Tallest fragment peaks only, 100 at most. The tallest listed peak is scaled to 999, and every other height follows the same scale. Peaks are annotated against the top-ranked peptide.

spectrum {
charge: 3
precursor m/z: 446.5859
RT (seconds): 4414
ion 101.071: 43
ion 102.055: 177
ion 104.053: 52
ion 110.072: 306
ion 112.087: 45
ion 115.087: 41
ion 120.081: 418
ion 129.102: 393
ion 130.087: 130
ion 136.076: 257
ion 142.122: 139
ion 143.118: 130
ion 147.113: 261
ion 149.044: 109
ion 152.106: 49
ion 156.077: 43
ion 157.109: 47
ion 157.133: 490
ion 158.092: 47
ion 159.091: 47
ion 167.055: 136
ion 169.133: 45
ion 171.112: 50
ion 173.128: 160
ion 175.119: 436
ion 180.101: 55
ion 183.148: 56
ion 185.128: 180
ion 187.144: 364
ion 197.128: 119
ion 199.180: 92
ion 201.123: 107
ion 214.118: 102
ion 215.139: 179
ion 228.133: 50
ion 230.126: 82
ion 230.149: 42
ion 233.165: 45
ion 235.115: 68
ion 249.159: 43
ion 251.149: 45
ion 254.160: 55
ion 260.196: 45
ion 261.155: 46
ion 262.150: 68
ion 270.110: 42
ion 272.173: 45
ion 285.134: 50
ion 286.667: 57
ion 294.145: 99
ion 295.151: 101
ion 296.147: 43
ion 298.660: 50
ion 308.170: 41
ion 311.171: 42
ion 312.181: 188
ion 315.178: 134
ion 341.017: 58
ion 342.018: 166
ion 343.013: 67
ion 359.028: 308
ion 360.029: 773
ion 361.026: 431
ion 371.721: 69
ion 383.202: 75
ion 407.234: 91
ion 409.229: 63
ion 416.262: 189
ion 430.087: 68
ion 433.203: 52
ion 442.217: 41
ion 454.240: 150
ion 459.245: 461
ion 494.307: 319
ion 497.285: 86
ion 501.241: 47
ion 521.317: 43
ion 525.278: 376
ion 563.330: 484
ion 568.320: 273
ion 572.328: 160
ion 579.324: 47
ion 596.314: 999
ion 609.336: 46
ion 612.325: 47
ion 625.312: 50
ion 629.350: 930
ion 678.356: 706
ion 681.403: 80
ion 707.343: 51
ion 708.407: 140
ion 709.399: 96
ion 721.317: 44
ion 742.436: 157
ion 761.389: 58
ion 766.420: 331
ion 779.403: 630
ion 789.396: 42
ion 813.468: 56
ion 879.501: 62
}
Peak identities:
175.119,y1
312.181,y2
459.245,y3
230.126,y3^2
572.328,y4
286.667,y4^2
629.350,y5
315.178,y5^2
742.436,y6
371.721,y6^2
813.468,y7
407.234,y7^2
254.160,b2
383.202,b3
454.240,b4
525.278,b5
596.314,b6
298.660,b6^2
709.399,b7
766.420,b8
879.501,b9
157.109,y1-H2O
158.092,y1-NH3
295.151,y2-NH3
442.217,y3-NH3
612.325,y5-NH3
497.285,a5
568.320,a6
681.403,a7
214.118,internal AAA
102.055,imm(E)
110.072,imm(H)
112.087,imm(R-NH3)
120.081,imm(F)
Putative peptide: RPEAAALGLFHR (very high)
Calculated monoisotopic mass: 1336.7364 Da | Error: -0.4 ppm | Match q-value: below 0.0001 | Source protein: Mitochondrial potassium channel (Ccdc51, Q3URS9) | Protein positions: 45-56 | Taxon: Mus musculus | Observed mass: 1336.736 Da | Order not shown by the fragments: R1-P2

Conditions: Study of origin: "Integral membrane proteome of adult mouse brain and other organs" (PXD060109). Sample from Mus musculus. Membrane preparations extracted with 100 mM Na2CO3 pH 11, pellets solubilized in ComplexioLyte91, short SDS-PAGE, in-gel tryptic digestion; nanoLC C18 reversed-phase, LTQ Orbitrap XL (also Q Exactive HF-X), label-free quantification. Sample details: genotype: wild type; material: kidney; extract: integral membrane fraction (carbonate-extracted); time: adult. Peptides were produced with trypsin as the protease.